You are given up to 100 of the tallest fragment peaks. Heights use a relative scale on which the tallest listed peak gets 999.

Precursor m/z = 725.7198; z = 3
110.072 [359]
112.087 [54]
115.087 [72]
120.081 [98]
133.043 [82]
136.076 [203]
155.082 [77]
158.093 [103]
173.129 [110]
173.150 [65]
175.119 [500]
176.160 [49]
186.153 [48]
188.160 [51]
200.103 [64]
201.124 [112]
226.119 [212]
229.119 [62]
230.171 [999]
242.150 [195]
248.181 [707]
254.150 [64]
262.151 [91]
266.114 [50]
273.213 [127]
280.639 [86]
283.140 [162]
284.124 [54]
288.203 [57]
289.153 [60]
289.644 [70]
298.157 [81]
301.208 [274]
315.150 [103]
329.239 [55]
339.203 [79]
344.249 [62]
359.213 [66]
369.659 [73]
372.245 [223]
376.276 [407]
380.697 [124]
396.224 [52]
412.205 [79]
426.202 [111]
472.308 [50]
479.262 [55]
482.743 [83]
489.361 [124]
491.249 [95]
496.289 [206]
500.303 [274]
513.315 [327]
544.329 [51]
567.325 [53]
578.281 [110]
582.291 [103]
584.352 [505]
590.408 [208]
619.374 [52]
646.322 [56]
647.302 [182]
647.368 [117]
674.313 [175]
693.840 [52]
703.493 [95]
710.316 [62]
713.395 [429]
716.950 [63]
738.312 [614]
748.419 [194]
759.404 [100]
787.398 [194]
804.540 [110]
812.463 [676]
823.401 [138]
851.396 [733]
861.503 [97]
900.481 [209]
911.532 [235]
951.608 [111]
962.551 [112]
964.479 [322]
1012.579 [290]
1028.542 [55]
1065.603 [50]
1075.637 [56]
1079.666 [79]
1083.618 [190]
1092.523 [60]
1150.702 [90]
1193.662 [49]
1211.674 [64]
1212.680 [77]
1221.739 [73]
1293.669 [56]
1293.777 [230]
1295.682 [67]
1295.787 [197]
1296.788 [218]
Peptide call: (tmt)-M(ox)NSC(cam)ILQATVVEAPQLR
Confidence in the match: 0.99
Close rivals: none
Formula: C89[13C]4H160N25[15N]O29S2
Calculated mass: 2174.1390 Da
Error: -0.7 ppm
Backbone bonds with an ion: 14 of 16
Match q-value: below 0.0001
Neutral mass: 2174.138 Da
Stretches of unproven order: M1-N2, P14-Q15
Explained peaks: y1 = 175.119, y2 = 288.203, y4 = 513.315, y5 = 584.352, y6 = 713.395, y7 = 812.463, y8 = 911.532, y9 = 1012.579, y10 = 1083.618, y11 = 1211.674, b2 = 491.249, b3 = 578.281, b4 = 738.312, b5 = 851.396, b6 = 964.479, y1-NH3 = 158.093, y4-NH3 = 496.289, y5-NH3 = 567.325, y10-H2O = 1065.603, y11-H2O = 1193.662, b4-CH4SO = 674.313, b5-CH4SO = 787.398, b6-CH4SO = 900.481, b7-CH4SO = 1028.542, a4 = 710.316, a5 = 823.401, int. PQL = 339.203, int. EAPQ = 426.202, imm(R-NH3) = 112.087, imm(C(cam)) = 133.043, cleaved tag = 230.171, y11 13C = 1212.680
Looks chimeric with: (tmt)-AAQFTITLK(tmt) [z=2] - b2 = 372.245, y1 = 376.276, y2 = 489.361, b3 = 500.303, y3 = 590.408, b4 = 647.368, y4 = 703.493, b5 = 748.419, y5 = 804.540, b6 = 861.503, y6 = 951.608, b7 = 962.551, b8 = 1075.637, y7 = 1079.666, y8 = 1150.702

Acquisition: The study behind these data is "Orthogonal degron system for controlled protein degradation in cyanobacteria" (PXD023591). Species sampled: Synechococcus elongatus PCC 7942 = FACHB-805. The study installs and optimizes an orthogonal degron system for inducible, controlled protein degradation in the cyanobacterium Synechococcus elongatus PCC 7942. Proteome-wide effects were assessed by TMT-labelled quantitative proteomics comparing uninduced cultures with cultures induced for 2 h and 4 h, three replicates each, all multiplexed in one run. Sample conditions: strain: PCC 7942; method: TMT labelling, nanoLC-MS/MS Q Exactive HF-X, HCD DDA; mixed conditions: uninduced, 2 h induced, 4 h induced degron system (3 replicates each). Digestion: trypsin.